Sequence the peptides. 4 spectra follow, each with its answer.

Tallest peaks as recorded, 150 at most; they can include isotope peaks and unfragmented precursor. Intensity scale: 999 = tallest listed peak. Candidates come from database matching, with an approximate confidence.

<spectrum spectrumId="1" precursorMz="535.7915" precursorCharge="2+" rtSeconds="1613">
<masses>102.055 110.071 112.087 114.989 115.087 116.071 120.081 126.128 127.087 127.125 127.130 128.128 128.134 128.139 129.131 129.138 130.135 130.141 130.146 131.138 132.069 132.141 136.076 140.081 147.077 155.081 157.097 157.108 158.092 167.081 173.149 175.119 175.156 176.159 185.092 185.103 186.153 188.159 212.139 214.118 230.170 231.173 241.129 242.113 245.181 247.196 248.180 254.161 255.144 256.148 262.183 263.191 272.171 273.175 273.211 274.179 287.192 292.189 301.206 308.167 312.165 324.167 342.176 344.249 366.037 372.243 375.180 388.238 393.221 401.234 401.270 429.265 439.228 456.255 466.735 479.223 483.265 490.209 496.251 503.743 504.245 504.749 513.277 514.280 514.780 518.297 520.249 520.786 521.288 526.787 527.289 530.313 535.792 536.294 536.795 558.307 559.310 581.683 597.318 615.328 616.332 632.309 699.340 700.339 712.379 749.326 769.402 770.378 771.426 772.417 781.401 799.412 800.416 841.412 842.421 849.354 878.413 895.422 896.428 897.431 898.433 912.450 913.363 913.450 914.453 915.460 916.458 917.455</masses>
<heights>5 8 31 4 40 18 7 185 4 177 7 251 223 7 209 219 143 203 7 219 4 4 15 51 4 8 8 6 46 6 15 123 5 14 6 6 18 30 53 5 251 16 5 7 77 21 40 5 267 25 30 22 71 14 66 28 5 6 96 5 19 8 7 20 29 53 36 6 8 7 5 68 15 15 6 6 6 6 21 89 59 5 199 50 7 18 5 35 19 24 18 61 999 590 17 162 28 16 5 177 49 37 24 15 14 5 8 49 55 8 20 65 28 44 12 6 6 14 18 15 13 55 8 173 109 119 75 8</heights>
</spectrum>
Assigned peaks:
m/z 175.119: y1
m/z 272.171: y2
m/z 456.255: y4
m/z 513.277: y5
m/z 699.340: y7
m/z 770.378: y8
m/z 301.206: b1
m/z 372.243: b2
m/z 429.265: b3
m/z 558.307: b4
m/z 615.328: b5
m/z 712.379: b6
m/z 799.412: b7
m/z 157.108: y1-H2O
m/z 158.092: y1-NH3
m/z 254.161: y2-H2O
m/z 255.144: y2-NH3
m/z 342.176: y3-NH3
m/z 439.228: y4-NH3
m/z 496.251: y5-NH3
m/z 597.318: b5-H2O
m/z 781.401: b7-H2O
m/z 273.211: a1
m/z 344.249: a2
m/z 401.270: a3
m/z 530.313: a4
m/z 526.787: prec-H2O^2
m/z 535.792: prec^2
m/z 127.087: internal GP-CO
m/z 155.081: internal GP
m/z 157.097: internal PS-CO
m/z 167.081: internal PS-H2O
m/z 185.092: internal PS
m/z 242.113: internal GPS
m/z 102.055: E immonium
m/z 112.087: R-NH3 immonium
m/z 230.170: intact tag
m/z 126.128: tag reporter
m/z 127.125: tag reporter
m/z 127.130: tag reporter
m/z 128.128: tag reporter
m/z 128.134: tag reporter
m/z 128.139: tag reporter
m/z 129.131: tag reporter
m/z 129.138: tag reporter
m/z 130.135: tag reporter
m/z 130.141: tag reporter
m/z 130.146: tag reporter
m/z 131.138: tag reporter
m/z 132.141: tag reporter isotope
m/z 231.173: intact tag isotope
m/z 256.148: y2-NH3 isotope
m/z 273.175: y2 isotope
m/z 514.280: y5 isotope
m/z 527.289: prec-H2O^2 isotope
m/z 536.294: prec^2 isotope
m/z 536.795: prec^2 2nd isotope
m/z 559.310: b4 isotope
m/z 616.332: b5 isotope
m/z 700.339: y7 isotope
m/z 800.416: b7 isotope
First choice: [TMT6plex]-AAGEGPSPR (0.99)
Mods: a TMT 6/10/11-plex tag on the N-terminus
Share of listed intensity explained: 77%
Protein: Biotin--protein ligase (Hlcs, Q920N2)
Measured neutral mass: 1069.568 Da

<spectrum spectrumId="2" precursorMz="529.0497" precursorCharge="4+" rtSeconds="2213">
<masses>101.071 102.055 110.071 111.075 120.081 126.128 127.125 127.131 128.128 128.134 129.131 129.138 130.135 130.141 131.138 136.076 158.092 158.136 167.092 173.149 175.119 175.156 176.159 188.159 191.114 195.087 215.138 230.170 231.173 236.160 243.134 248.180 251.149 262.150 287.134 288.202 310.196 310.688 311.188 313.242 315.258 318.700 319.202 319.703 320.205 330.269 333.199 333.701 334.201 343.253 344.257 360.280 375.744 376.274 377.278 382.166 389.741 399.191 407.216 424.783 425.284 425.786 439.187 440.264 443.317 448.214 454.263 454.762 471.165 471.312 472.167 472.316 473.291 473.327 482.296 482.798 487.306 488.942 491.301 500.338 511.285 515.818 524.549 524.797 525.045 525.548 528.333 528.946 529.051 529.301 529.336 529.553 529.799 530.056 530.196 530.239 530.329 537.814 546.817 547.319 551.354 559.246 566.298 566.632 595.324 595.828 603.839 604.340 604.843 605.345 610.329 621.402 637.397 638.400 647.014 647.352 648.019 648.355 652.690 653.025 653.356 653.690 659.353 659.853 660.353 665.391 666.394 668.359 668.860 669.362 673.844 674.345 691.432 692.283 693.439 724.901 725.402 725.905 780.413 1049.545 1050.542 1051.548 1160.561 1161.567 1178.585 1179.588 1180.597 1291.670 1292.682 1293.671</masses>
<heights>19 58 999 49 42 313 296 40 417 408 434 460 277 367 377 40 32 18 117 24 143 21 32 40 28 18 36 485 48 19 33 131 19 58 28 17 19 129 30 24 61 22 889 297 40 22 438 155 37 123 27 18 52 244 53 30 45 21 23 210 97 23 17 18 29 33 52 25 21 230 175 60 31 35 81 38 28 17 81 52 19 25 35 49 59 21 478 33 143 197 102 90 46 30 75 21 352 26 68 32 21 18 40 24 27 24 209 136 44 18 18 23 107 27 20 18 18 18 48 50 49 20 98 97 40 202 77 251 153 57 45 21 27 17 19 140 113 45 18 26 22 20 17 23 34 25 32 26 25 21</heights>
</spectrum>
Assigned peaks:
m/z 376.274: y1
m/z 491.301: y2
m/z 424.783: y3^2
m/z 482.296: y4^2
m/z 546.817: y5^2
m/z 603.839: y6^2
m/z 668.359: y7^2
m/z 724.901: y8^2
m/z 343.253: b1
m/z 471.312: b2
m/z 665.391: b4
m/z 333.199: b4^2
m/z 389.741: b5^2
m/z 454.263: b6^2
m/z 511.285: b7^2
m/z 473.291: y2-H2O
m/z 537.814: y5-H2O^2
m/z 595.324: y6-NH3^2
m/z 659.353: y7-H2O^2
m/z 315.258: a1
m/z 443.317: a2
m/z 500.338: a3
m/z 637.397: a4
m/z 524.549: prec-H2O^4
m/z 524.797: prec-NH3^4
m/z 529.051: prec^4
m/z 167.092: internal GH-CO
m/z 195.087: internal GH
m/z 215.138: internal LE-CO
m/z 243.134: internal LE
m/z 251.149: internal HL
m/z 101.071: Q immonium
m/z 102.055: E immonium
m/z 110.071: H immonium
m/z 230.170: intact tag
m/z 126.128: tag reporter
m/z 127.125: tag reporter
m/z 127.131: tag reporter
m/z 128.128: tag reporter
m/z 128.134: tag reporter
m/z 129.131: tag reporter
m/z 129.138: tag reporter
m/z 130.135: tag reporter
m/z 130.141: tag reporter
m/z 131.138: tag reporter
m/z 111.075: H immonium isotope
m/z 231.173: intact tag isotope
m/z 333.701: b4^2 isotope
m/z 334.201: b4^2 2nd isotope
m/z 344.257: b1 isotope
m/z 377.278: y1 isotope
m/z 425.284: y3^2 isotope
m/z 425.786: y3^2 2nd isotope
m/z 454.762: b6^2 isotope
m/z 472.316: b2 isotope
m/z 482.798: y4^2 isotope
m/z 525.045: prec-NH3^4 isotope
m/z 529.301: prec^4 isotope
m/z 529.553: prec^4 2nd isotope
m/z 529.799: prec^4 3rd isotope
m/z 547.319: y5^2 isotope
m/z 595.828: y6-NH3^2 isotope
m/z 604.340: y6^2 isotope
m/z 604.843: y6^2 2nd isotope
m/z 605.345: y6^2 3rd isotope
m/z 638.400: a4 isotope
m/z 659.853: y7-H2O^2 isotope
m/z 660.353: y7-H2O^2 2nd isotope
m/z 666.394: b4 isotope
m/z 668.860: y7^2 isotope
m/z 669.362: y7^2 2nd isotope
m/z 725.402: y8^2 isotope
m/z 725.905: y8^2 2nd isotope
First choice: [TMT6plex]-LQGHLENEDK[TMT6plex]DK[TMT6plex] (0.99)
Mods: a TMT 6/10/11-plex tag on the N-terminus, a TMT 6/10/11-plex tag on K10 and a TMT 6/10/11-plex tag on K12
Share of listed intensity explained: 69%
Protein: Biotin--protein ligase (Hlcs, Q920N2)
Measured neutral mass: 2112.170 Da

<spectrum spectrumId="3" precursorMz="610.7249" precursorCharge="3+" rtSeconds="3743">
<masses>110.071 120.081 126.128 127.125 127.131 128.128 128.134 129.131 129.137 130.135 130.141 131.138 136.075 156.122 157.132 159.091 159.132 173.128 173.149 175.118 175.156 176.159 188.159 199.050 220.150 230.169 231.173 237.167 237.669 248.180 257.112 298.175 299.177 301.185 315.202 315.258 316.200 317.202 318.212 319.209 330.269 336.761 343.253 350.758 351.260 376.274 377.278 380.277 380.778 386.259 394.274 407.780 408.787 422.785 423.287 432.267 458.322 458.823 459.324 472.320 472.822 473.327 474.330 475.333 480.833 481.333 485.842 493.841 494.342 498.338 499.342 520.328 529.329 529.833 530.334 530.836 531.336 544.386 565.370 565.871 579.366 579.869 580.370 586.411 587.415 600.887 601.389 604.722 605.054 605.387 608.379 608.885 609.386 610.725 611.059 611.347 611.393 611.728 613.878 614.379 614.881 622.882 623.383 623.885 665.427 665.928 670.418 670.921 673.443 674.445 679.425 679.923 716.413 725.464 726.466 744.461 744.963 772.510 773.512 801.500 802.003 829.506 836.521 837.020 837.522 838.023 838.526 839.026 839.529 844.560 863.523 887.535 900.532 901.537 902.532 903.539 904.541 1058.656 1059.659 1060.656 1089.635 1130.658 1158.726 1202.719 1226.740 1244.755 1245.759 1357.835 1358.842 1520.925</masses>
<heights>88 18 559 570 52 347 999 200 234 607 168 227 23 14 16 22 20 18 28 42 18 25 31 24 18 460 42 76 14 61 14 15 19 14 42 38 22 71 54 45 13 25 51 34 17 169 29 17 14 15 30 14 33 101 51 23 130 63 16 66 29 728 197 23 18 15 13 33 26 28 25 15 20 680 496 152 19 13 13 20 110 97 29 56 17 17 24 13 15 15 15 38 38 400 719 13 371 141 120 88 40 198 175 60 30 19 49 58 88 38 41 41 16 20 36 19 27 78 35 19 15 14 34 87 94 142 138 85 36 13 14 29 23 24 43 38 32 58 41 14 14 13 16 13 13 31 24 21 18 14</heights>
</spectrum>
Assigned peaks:
m/z 376.274: y1
m/z 473.327: y2
m/z 237.167: y2^2
m/z 586.411: y3
m/z 673.443: y4
m/z 772.510: y5
m/z 887.535: y6
m/z 1130.658: y9
m/z 744.461: y10^2
m/z 343.253: b1
m/z 350.758: b2^2
m/z 394.274: b3^2
m/z 844.560: b4
m/z 422.785: b4^2
m/z 472.320: b5^2
m/z 1058.656: b6
m/z 529.833: b6^2
m/z 579.366: b7^2
m/z 1244.755: b8
m/z 622.882: b8^2
m/z 1357.835: b9
m/z 679.425: b9^2
m/z 1226.740: b8-H2O
m/z 613.878: b8-H2O^2
m/z 670.418: b9-H2O^2
m/z 315.258: a1
m/z 604.722: prec-H2O^3
m/z 610.725: prec^3
m/z 298.175: internal SLP
m/z 601.389: internal K[TMT6plex]SGV
m/z 230.169: intact tag
m/z 126.128: tag reporter
m/z 127.125: tag reporter
m/z 127.131: tag reporter
m/z 128.128: tag reporter
m/z 128.134: tag reporter
m/z 129.131: tag reporter
m/z 129.137: tag reporter
m/z 130.135: tag reporter
m/z 130.141: tag reporter
m/z 131.138: tag reporter
m/z 231.173: intact tag isotope
m/z 237.669: y2^2 isotope
m/z 351.260: b2^2 isotope
m/z 377.278: y1 isotope
m/z 423.287: b4^2 isotope
m/z 472.822: b5^2 isotope
m/z 474.330: y2 isotope
m/z 475.333: y2 2nd isotope
m/z 530.334: b6^2 isotope
m/z 530.836: b6^2 2nd isotope
m/z 531.336: b6^2 3rd isotope
m/z 579.869: b7^2 isotope
m/z 580.370: b7^2 2nd isotope
m/z 587.415: y3 isotope
m/z 605.054: prec-H2O^3 isotope
m/z 605.387: prec-H2O^3 2nd isotope
m/z 611.059: prec^3 isotope
m/z 611.393: prec^3 2nd isotope
m/z 611.728: prec^3 3rd isotope
m/z 614.379: b8-H2O^2 isotope
m/z 614.881: b8-H2O^2 2nd isotope
m/z 623.383: b8^2 isotope
m/z 623.885: b8^2 2nd isotope
m/z 670.921: b9-H2O^2 isotope
m/z 674.445: y4 isotope
m/z 679.923: b9^2 isotope
m/z 744.963: y10^2 isotope
m/z 773.512: y5 isotope
m/z 1059.659: b6 isotope
m/z 1060.656: b6 2nd isotope
m/z 1245.759: b8 isotope
m/z 1358.842: b9 isotope
First choice: [TMT6plex]-LK[TMT6plex]SGVDVSLPK[TMT6plex] (0.99)
Mods: a TMT 6/10/11-plex tag on the N-terminus, a TMT 6/10/11-plex tag on K2 and a TMT 6/10/11-plex tag on K11
Share of listed intensity explained: 81%
Protein: AHNAK nucleoprotein (Ahnak, E9Q616)
Measured neutral mass: 1829.153 Da

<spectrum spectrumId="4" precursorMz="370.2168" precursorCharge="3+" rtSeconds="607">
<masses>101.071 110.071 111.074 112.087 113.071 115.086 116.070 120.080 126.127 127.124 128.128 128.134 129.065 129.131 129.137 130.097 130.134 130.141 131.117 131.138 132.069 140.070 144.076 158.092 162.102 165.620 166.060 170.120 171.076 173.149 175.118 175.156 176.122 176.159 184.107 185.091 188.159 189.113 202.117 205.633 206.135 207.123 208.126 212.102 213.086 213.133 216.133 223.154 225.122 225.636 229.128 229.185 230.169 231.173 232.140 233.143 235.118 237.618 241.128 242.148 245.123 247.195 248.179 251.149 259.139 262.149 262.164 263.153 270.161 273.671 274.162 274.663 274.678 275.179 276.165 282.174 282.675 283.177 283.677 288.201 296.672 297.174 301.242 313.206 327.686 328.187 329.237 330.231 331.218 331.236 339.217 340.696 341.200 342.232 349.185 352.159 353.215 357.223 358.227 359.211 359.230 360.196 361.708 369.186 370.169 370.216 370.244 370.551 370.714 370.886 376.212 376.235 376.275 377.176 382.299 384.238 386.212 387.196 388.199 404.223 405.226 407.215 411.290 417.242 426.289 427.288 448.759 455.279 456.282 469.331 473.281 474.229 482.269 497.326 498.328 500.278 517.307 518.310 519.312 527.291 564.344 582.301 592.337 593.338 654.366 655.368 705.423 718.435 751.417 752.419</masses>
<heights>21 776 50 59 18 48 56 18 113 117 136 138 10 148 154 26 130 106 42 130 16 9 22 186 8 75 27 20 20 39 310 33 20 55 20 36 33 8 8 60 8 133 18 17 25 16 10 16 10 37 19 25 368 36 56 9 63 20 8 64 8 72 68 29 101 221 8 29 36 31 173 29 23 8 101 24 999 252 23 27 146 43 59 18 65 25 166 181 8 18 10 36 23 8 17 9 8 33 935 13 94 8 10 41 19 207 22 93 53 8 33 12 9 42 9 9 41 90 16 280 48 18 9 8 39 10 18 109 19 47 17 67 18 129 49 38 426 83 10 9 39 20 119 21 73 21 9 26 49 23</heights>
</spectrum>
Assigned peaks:
m/z 175.118: y1
m/z 276.165: y2
m/z 404.223: y3
m/z 517.307: y4
m/z 654.366: y5
m/z 327.686: y5^2
m/z 751.417: y6
m/z 376.212: y6^2
m/z 358.227: b1
m/z 455.279: b2
m/z 592.337: b3
m/z 296.672: b3^2
m/z 705.423: b4
m/z 353.215: b4^2
m/z 417.242: b5^2
m/z 158.092: y1-NH3
m/z 259.139: y2-NH3
m/z 386.212: y3-H2O
m/z 387.196: y3-NH3
m/z 500.278: y4-NH3
m/z 330.231: a1
m/z 564.344: a3
m/z 370.216: prec^3
m/z 207.123: internal PH-CO
m/z 223.154: internal HL-CO
m/z 235.118: internal PH
m/z 242.148: internal LQ
m/z 251.149: internal HL
m/z 101.071: Q immonium
m/z 110.071: H immonium
m/z 112.087: R-NH3 immonium
m/z 230.169: intact tag
m/z 126.127: tag reporter
m/z 127.124: tag reporter
m/z 128.128: tag reporter
m/z 128.134: tag reporter
m/z 129.131: tag reporter
m/z 129.137: tag reporter
m/z 130.134: tag reporter
m/z 130.141: tag reporter
m/z 131.138: tag reporter
m/z 111.074: H immonium isotope
m/z 176.122: y1 isotope
m/z 208.126: internal PH-CO isotope
m/z 231.173: intact tag isotope
m/z 297.174: b3^2 isotope
m/z 328.187: y5^2 isotope
m/z 331.236: a1 isotope
m/z 359.230: b1 isotope
m/z 370.551: prec^3 isotope
m/z 370.886: prec^3 2nd isotope
m/z 388.199: y3-NH3 isotope
m/z 405.226: y3 isotope
m/z 456.282: b2 isotope
m/z 518.310: y4 isotope
m/z 519.312: y4 2nd isotope
m/z 593.338: b3 isotope
m/z 655.368: y5 isotope
m/z 752.419: y6 isotope
First choice: [TMT6plex]-QPHLQTR (0.99)
Mods: a TMT 6/10/11-plex tag on the N-terminus
Share of listed intensity explained: 63%
Protein: Nucleolar and spindle-associated protein 1 (Nusap1, Q9ERH4)
Measured neutral mass: 1107.629 Da

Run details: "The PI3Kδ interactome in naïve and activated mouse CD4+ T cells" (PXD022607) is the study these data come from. The sample under study is from Mus musculus. Sample conditions: material: CD4+ T cell blasts; extract: streptavidin affinity purification; mixed: p110δ-AviTag vs control pull-down, unstimulated vs TCR-stimulated. Proteins were proteolysed with trypsin. Which instrument and fragmentation? Q Exactive Plus and HCD.